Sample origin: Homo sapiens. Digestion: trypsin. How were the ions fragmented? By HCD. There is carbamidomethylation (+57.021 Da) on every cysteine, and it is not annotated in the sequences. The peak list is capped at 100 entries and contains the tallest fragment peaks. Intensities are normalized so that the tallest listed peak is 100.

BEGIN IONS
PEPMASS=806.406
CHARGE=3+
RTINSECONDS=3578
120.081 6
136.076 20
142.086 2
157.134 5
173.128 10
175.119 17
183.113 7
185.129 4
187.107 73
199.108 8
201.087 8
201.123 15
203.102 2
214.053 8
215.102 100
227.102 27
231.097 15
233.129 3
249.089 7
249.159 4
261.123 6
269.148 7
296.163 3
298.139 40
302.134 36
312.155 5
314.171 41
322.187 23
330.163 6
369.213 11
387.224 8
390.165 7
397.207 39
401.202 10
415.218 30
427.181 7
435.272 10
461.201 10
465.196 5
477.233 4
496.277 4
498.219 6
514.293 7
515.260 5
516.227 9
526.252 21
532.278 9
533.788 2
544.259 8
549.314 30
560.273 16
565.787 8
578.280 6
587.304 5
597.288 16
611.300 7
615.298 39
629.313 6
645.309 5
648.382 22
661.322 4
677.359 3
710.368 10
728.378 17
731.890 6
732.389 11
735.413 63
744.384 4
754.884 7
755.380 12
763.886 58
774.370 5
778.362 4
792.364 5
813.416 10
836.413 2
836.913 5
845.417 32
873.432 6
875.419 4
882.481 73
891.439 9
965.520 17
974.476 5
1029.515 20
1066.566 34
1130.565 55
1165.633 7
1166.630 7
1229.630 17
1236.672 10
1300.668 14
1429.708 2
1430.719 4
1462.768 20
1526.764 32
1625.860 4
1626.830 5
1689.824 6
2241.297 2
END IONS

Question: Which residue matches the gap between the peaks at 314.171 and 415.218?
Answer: Observed difference: 101.047. Matching residue: threonine (T). Residue mass: 101.048.

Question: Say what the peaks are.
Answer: 120.081 is imm. F; 136.076 is imm. Y; 157.134 is internal AI-CO; 173.128 is internal VT-CO; 175.119 is y1; 183.113 is internal VT-H2O; 185.129 is internal AI; 187.107 is a2; 199.108 is internal PE-CO; 201.087 is internal EA; 201.123 is internal VT; 203.102 is internal TE-CO; 215.102 is b2; 227.102 is internal PE; 231.097 is internal TE; 233.129 is internal YP-CO; 249.089 is internal TM(ox); 261.123 is internal YP; 296.163 is b3-H2O; 298.139 is internal PEA; 302.134 is internal TEA; 312.155 is internal VTE-H2O; 314.171 is b3; 322.187 is y2; 330.163 is internal VTE; 387.224 is a4; 390.165 is internal YPE; 397.207 is b4-H2O; 401.202 is internal VTEA; 415.218 is b4; 435.272 is y3; 461.201 is internal YPEA; 477.233 is internal EAIY; 515.260 is y8++; 526.252 is b5-H2O; 533.788 is y9-CH4SO++; 544.259 is b5; 549.314 is y4; 565.787 is y9++; 587.304 is a6; 597.288 is b6-H2O; 615.298 is b6; 648.382 is y5; 710.368 is b7-H2O; 728.378 is b7; 731.890 is y13-CH4SO++; 735.413 is y6; 754.884 is y13-H2O++; 755.380 is y13-NH3++; 763.886 is y13++; 813.416 is y14-CH4SO++; 836.413 is y14-H2O++; 845.417 is y14++; 873.432 is b8-H2O; 882.481 is y7; 891.439 is b8; 965.520 is y8-CH4SO; 1029.515 is y8; 1066.566 is y9-CH4SO; 1130.565 is y9; 1165.633 is y10-CH4SO; 1166.630 is y10-CH4SO isotope; 1229.630 is y10; 1236.672 is y11-CH4SO; 1300.668 is y11; 1429.708 is y12; 1430.719 is y12 isotope; 1462.768 is y13-CH4SO; 1526.764 is y13; 1689.824 is y14

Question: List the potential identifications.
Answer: DVVTEAIYPEAVTM(ox)FSVNLFR
ID confidence: 99%
Close rivals: none in contention

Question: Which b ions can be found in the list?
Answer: b2, b3, b4, b5, b6, b7 and b8.

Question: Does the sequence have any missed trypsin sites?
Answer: It has none.

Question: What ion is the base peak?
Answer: The signal at m/z 215.102 is annotated b2: the first 2 residues (DV), charge 1+.